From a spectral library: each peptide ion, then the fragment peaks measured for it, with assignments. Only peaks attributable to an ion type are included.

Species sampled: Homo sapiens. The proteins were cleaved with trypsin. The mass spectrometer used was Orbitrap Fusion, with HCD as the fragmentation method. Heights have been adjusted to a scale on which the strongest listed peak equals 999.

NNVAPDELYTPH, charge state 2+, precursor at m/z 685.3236
156.077 / 258 y1
201.098 / 72 a2
212.067 / 267 b2-17
229.093 / 999 b2
235.119 / 195 y2-18
253.130 / 546 y2
300.167 / 68 a3
310.151 / 74 b3-18
311.135 / 140 b3-17
328.162 / 704 b3
342.129 / 195 int PDE
354.177 / 218 y3
399.201 / 76 b4
455.215 / 182 int PDEL
486.227 / 75 y8^2
618.276 / 77 int PDELY
719.329 / 109 int PDELYT
971.449 / 327 y8
1042.485 / 137 y9
Confidence: 99%